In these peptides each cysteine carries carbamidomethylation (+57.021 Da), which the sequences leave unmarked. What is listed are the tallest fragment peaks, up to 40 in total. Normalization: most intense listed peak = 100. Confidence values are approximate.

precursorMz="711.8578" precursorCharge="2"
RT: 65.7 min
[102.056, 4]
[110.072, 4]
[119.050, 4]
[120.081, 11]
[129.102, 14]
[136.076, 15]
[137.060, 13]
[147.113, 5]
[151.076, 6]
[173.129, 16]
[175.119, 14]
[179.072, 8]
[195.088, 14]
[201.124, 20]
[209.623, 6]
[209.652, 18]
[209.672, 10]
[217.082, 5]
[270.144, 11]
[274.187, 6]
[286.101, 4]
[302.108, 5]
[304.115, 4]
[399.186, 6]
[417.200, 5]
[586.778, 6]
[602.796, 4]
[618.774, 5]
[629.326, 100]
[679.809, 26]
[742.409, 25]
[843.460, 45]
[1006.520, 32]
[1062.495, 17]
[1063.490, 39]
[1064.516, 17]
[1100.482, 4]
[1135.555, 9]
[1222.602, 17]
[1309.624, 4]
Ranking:
1. LSSEYTLPEEVR	99%
PTMs: none | Molecular formula: C62H99N15O23 | Calculated mass: 1421.7038 Da | Error: -2.0 ppm | Matched intensity: 60% | Bonds covered: 9 of 11 | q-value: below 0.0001 | From protein: Calcium-transporting ATPase 1 (ACA1, Q37145) | Location: 81-92 | Neutral mass: 1421.701 Da | Order not fixed by the main ion series: P8-E10
Explained peaks: [(175.119, "y1 +R"), (274.187, "y2 +V"), (629.326, "y5 +PEE"), (742.409, "y6 +L"), (843.460, "y7 +T"), (1006.520, "y8 +Y"), (1135.555, "y9 +E"), (1222.602, "y10 +S"), (1309.624, "y11 +S"), (201.124, "b2 +LS"), (417.200, "b4 +SE"), (602.796, "y10-H2O²⁺"), (270.144, "b3-H2O"), (399.186, "b4-H2O"), (173.129, "a2"), (217.082, "internal-SE"), (304.115, "internal-SSE"), (102.056, "immonium E"), (136.076, "immonium Y")]

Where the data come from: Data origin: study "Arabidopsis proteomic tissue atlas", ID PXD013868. The sample was prepared from Arabidopsis thaliana. Sample details: strain: Columbia-0; genotype: wild type. Enzyme: trypsin. Spectra from Q Exactive HF, fragmentation method HCD.